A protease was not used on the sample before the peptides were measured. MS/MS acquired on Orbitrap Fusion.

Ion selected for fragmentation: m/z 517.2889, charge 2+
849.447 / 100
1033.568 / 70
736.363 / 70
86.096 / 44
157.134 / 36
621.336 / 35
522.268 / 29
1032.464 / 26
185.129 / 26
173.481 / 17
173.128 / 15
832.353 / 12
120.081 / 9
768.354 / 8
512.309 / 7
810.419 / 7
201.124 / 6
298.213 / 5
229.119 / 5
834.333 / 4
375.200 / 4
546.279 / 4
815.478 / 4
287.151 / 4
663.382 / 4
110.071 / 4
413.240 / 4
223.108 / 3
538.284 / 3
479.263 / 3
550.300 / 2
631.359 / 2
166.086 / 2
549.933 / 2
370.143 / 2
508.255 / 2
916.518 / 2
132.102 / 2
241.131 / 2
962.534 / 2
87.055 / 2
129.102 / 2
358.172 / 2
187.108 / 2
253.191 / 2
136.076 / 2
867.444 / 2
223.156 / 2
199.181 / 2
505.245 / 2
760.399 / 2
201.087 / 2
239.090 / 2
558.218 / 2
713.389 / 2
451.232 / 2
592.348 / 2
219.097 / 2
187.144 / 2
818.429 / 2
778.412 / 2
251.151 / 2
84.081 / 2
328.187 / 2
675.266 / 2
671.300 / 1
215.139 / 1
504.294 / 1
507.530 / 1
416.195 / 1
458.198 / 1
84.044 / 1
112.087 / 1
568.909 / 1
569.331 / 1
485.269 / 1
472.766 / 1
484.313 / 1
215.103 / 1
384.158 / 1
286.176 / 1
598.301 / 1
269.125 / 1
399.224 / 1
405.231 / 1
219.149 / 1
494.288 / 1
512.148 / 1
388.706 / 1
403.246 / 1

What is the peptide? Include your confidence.
- ALLDVFREA, probability 99%

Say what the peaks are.
84.04 imm(E-H2O); 86.10 imm(L/I); 112.09 imm(R-NH3); 120.08 imm(F); 157.13 a2; 185.13 b2; 187.11 int(DV-CO); 201.09 y2-H2O; 201.12 int(LD-CO); 215.10 int(DV); 219.10 y2; 229.12 int(LD); 298.21 b3; 328.19 int(LDV); 358.17 y3-NH3; 375.20 y3; 403.25 int(VFR); 413.24 b4; 472.77 b8(2+); 484.31 a5; 505.25 y4-NH3; 512.31 b5; 522.27 y4; 621.34 y5; 736.36 y6; 815.48 b7; 849.45 y7; 962.53 y8; 1033.57 prec

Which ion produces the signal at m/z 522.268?
The ion observed at m/z 522.268 is y4. It represents the last 4 residues (FREA), charge 1+.

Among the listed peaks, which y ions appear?
y2, y3, y4, y5, y6, y7 and y8.